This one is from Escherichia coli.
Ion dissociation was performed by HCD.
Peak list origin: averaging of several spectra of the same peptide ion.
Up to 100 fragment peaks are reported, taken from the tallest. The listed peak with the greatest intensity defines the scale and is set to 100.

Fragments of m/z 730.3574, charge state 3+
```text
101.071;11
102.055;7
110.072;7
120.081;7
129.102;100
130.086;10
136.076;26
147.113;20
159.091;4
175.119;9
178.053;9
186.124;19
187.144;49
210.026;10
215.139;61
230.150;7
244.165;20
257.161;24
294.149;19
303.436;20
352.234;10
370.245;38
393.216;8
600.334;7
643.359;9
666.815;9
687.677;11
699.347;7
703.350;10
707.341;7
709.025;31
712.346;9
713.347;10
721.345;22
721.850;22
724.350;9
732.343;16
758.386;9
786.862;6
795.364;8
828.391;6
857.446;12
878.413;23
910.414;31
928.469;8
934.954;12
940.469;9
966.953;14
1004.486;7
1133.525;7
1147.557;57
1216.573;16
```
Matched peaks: y1-18 (129.102), b4 (370.245), y15^2 (910.414), prec-64^3 (709.025), b3 (257.161), y15-64^2 (878.413), y1 (147.113), y2 (294.149), y16^2 (966.953), y16-64^2 (934.954), b8 (857.446), a2 (101.071), y17^3 (687.677), b4-18 (352.234), y1-17 (130.086), y6 (758.386), prec-18^3 (724.350), b12^2 (666.815), y5 (643.359), y13^2 (795.364), b9 (928.469), y3 (393.216), y9 (1133.525), imm H (110.072), b3-18^2 (120.081), y2-64 (230.150), y8 (1004.486), imm E (102.055), b6 (600.334), b13-18^2 (707.341), y13-17^2 (786.862)
Best hit: AGKITEQEAQEM(ox)VDHLVM(ox)K
ID confidence: near certain, 99%
Elemental formula: C91H153N25O33S2
Calculated monoisotopic mass: 2188.0504 Da
Cleavages seen: 14 of 18
Source protein: Formate acetyltransferase 1 (pflB, P09373)
Taxon: Escherichia coli